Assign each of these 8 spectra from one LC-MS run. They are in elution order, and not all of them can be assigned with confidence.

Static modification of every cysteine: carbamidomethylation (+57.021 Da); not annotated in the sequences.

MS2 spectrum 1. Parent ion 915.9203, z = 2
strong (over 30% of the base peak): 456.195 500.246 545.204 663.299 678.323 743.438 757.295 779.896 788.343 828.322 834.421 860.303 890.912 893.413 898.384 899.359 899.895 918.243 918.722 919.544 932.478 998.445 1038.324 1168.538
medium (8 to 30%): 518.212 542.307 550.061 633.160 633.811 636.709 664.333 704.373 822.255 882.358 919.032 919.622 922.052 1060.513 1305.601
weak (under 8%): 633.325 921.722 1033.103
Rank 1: KEGGQYGLVAACAAGGQGH - very likely, 90%
Modifications: only the fixed ones; Molecular formula: C76H119N25O26S; Measured neutral mass: 1829.826 Da
Peak annotations: 757.295 y_8; 663.299 b_6; 899.359 y_10; 932.478 b_9; 500.246 b_5; 1168.538 y_13; 828.322 y_9; 998.445 y_11; 1305.601 b_13; 882.358 y_10-NH3

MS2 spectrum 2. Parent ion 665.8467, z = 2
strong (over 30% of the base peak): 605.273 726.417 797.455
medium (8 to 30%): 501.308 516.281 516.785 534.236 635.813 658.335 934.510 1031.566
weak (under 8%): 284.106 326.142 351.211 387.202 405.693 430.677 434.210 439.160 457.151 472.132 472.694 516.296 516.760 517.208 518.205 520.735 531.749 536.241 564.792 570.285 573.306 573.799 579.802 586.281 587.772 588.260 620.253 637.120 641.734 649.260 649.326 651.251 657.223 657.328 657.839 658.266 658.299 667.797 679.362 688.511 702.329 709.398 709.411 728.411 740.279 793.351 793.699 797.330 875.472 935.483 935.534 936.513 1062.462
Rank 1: ANNPHAPQNIVR - near certain, 99%
Modifications: none; Molecular formula: C56H91N21O17; Measured neutral mass: 1329.679 Da
Peak annotations: 726.417 y_6; 797.455 y_7; 605.273 b_6; 934.510 y_8; 516.281 y_9 2+; 1031.566 y_9; 534.236 b_5; 501.308 y_4; 517.208 b_5-NH3; 657.328 prec-NH3 2+; 564.792 y_10-NH3 2+; 573.306 y_10 2+; 326.142 internal NNP; 709.398 y_6-NH3; 434.210 internal HAPQ; 702.329 b_7; 570.285 b_11-NH3 2+

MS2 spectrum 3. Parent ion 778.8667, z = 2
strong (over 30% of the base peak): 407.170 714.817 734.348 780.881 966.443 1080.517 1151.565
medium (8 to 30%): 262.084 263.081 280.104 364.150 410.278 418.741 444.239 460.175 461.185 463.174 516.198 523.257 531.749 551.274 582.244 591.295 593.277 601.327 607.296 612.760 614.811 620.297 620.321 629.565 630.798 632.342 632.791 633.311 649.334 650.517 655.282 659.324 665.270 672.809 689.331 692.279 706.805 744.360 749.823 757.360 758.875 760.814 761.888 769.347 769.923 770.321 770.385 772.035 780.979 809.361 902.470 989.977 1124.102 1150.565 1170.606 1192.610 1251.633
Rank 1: CFVAITMNPGYAGR - likely, 70%
Measured neutral mass: 1555.719 Da
Peak annotations: 966.443 y_9; 734.348 y_7; 407.170 b_3; 591.295 b_5; 1150.565 y_11; 531.749 y_10-NH3 2+; 620.321 y_6; 523.257 y_5

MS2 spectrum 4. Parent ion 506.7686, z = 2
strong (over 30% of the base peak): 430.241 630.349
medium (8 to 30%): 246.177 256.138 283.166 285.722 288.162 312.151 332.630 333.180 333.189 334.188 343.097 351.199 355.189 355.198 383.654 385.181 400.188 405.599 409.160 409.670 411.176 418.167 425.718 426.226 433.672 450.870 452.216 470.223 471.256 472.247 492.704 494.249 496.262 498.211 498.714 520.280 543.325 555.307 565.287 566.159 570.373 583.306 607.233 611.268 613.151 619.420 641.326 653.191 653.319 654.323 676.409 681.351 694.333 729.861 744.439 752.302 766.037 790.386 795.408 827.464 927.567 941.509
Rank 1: AD(-18.01)TLSLPWK - toss-up, 45%; ADT(-18.01)LSLPWK - toss-up, 40%
Measured neutral mass: 1011.523 Da
Peak annotations (first sequence): 430.241 y_3; 630.349 y_5; 543.325 y_4; 312.151 internal D(-18.01)TL; 941.509 y_8; 452.216 b_5-H2O; 583.306 b_6; 470.223 b_5; 333.189 y_2; 565.287 b_6-H2O; 555.307 a_6; 471.256 y_8 2+; 827.464 y_7-NH3

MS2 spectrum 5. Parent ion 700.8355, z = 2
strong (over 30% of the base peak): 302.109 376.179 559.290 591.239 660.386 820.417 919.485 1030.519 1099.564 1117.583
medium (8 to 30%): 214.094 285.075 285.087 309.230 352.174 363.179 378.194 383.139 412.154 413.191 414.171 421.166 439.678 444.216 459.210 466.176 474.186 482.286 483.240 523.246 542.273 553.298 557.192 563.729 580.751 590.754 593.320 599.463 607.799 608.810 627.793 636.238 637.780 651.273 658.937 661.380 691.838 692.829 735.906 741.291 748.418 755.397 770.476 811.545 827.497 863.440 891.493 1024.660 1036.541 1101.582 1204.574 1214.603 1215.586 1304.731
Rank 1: WDPT(-18.01)VCALLTDK - long shot, 30%; WD(-18.01)PTVCALLTDK - long shot, 5%
Measured neutral mass: 1399.656 Da
Peak annotations (first sequence): 820.417 y_7; 1099.564 y_10; 919.485 y_8; 660.386 y_6; 302.109 b_2; 607.799 y_11 2+; 363.179 y_3; 741.291 b_6; 691.838 prec-H2O 2+; 1214.603 y_11

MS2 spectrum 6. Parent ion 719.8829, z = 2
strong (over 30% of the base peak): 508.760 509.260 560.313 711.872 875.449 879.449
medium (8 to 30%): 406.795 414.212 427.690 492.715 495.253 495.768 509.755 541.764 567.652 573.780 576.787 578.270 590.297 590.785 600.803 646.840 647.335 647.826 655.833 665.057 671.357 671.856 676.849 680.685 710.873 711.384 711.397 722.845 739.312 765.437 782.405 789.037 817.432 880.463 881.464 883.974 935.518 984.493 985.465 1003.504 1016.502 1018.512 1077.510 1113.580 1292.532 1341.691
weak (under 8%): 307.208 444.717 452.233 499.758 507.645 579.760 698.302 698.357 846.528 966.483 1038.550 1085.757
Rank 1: PPLQQSLDHYLK - very likely, 95%
Modifications: none; Molecular formula: C66H103N17O19; Measured neutral mass: 1437.751 Da
Peak annotations: 879.449 b_8; 509.260 b_9 2+ isotope; 560.313 y_4; 508.760 b_9 2+; 875.449 y_7; 414.212 internal HYL; 671.856 y_11 2+ isotope; 1016.502 b_9; 710.873 prec-H2O 2+; 711.384 prec-NH3 2+; 1341.691 y_11; 1003.504 y_8; 671.357 y_11 2+; 590.297 b_10 2+; 646.840 b_11 2+; 1113.580 y_9-H2O; 499.758 b_9-H2O 2+

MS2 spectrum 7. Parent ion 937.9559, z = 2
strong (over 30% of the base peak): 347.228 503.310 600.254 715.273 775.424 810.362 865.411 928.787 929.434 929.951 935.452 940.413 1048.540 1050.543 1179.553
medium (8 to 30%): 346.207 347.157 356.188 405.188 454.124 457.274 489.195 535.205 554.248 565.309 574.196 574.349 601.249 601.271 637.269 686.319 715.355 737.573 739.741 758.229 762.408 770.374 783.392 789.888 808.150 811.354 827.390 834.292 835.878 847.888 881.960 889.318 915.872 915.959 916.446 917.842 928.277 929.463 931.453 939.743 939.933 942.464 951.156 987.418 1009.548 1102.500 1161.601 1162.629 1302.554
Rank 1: NEN(+0.98)LQNLLCGSGAGVISK - toss-up, 40%; NENLQ(+0.98)NLLCGSGAGVISK - long shot, 20%; N(+0.98)ENLQNLLCGSGAGVISK - long shot, 20%
Measured neutral mass: 1873.897 Da
Peak annotations (first sequence): 600.254 b_5; 935.452 y_10; 775.424 y_9; 347.228 y_3; 503.310 y_5; 1048.540 y_11; 810.362 b_7-NH3; 827.390 b_7; 574.349 y_6; 929.463 prec-NH3 2+; 356.188 internal LQN; 1161.601 y_12

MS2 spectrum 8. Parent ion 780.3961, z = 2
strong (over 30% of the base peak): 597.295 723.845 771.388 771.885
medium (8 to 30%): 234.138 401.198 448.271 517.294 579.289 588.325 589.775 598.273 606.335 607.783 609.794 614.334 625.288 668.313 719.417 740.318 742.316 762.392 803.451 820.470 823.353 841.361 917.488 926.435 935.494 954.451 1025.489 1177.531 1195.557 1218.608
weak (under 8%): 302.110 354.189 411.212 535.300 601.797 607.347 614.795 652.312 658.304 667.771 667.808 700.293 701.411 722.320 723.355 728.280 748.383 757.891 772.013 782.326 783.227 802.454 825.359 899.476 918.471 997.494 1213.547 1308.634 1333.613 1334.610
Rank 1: LLDN(-17.03)WDTLASTLSK - likely, 70%
Measured neutral mass: 1558.778 Da
Peak annotations: 771.885 prec-NH3 2+; 597.295 a_5; 771.388 prec-H2O 2+; 723.845 y_13 2+; 841.361 b_7; 820.470 y_8; 740.318 b_6; 719.417 y_7; 588.325 y_6-H2O; 448.271 y_4; 625.288 b_5; 1025.489 b_9; 234.138 y_2; 517.294 y_5-H2O; 606.335 y_6; 935.494 y_9; 823.353 b_7-H2O; 609.794 y_11 2+; 954.451 b_8; 1195.557 b_11-H2O; 1218.608 y_11; 803.451 y_8-NH3; 401.198 internal DTLA; 917.488 y_9-H2O; 701.411 y_7-H2O; 1213.547 b_11; 918.471 y_9-NH3; 997.494 a_9; 658.304 y_12-H2O 2+; 302.110 internal WD; 1334.610 y_12 isotope; 722.320 b_6-H2O; 535.300 y_5; 1333.613 y_12; 802.454 y_8-H2O; 1308.634 b_12-H2O

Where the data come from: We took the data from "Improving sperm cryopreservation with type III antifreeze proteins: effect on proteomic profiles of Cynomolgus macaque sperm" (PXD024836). The study asks how antifreeze protein III (AFP III) protects cynomolgus macaque sperm during cryopreservation. Sperm proteomes of three groups were compared: fresh sperm, sperm frozen-thawed without AFP III, and sperm frozen-thawed with 0.1 µg/ml AFP III. Recorded for this sample: organism: Macaca fascicularis; material: sperm. Protease: trypsin. Run on timsTOF Pro.